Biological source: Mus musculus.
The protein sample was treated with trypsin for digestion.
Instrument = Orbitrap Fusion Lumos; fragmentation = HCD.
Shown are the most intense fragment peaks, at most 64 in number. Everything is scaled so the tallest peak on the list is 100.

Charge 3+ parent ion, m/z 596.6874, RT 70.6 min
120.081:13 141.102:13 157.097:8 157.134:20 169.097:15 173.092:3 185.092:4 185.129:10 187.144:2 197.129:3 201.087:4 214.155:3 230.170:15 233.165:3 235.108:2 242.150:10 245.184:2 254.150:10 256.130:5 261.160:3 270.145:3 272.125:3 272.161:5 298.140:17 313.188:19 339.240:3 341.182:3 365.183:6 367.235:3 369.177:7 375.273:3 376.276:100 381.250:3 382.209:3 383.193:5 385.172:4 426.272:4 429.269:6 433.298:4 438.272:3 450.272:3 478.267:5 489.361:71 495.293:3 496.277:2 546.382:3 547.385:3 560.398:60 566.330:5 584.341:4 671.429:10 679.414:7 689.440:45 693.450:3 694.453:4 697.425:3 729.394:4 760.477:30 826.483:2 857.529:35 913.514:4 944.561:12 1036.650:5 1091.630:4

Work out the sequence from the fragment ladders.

Precursor m/z = 596.6874, charge = 3+, neutral mass = 1787.040 Da.

y series | from C-terminus | start H2O + H+ (19.018):
y1 376.276: +357.258 = K(+229.16)
y2 489.361: +113.085 = L/I
y3 560.398: +71.037 = A
y4 689.440: +129.042 = E
y5 760.477: +71.037 = A
y6 857.529: +97.052 = P
y7 944.561: +87.032 = S
y8 1091.630: +147.069 = F
Difference between MH+ and the last y ion: 696.42 = an unassigned stretch

b ladder from the N-terminus, baseline proton = 1.007:
b2 185.129: +184.122 = a gap that could be A + L/I
b3 313.188: +128.059 = Q
b4 426.272: +113.084 = L/I
b6 584.341: +158.069 = a gap that could be A + S, or G + T
b7 697.425: +113.084 = L/I

Together the steps give <184.122>QL<158.069>LFSPAEALK(tmt), with each open stretch written as its mass. L = Leu or Ile.

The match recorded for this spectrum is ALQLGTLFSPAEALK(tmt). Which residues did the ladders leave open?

184.122: AL, 184.121 by calculation
158.069: GT, 158.069 by calculation
Whole peptide: calculated 1787.040 Da, measured 1787.040.

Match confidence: almost certain
Peaks accounted for: 120.081: imm F, 141.102: internal-PA-CO, 157.097: internal-SP-CO, 157.134: a2, 169.097: internal-PA, 173.092: internal-AE-CO, 185.092: internal-SP, 185.129: b2, 201.087: internal-AE, 214.155: internal-LQ-CO, 230.170: whole tag, 233.165: internal-LF-CO, 235.108: internal-FS, 242.150: internal-LQ, 245.184: y2 2+, 254.150: internal-LGT-H2O, 256.130: internal-SPA, 261.160: internal-LF, 272.125: internal-AEA, 272.161: internal-LGT, 298.140: internal-PAE, 313.188: b3, 369.177: internal-PAEA, 376.276: y1, 385.172: internal-SPAE, 426.272: b4, 429.269: y6 2+, 489.361: y2, 560.398: y3, 566.330: b6-H2O, 584.341: b6, 671.429: y4-H2O, 679.414: b7-H2O, 689.440: y4, 697.425: b7, 760.477: y5, 826.483: b8-H2O, 857.529: y6, 913.514: b9-H2O, 944.561: y7, 1091.630: y8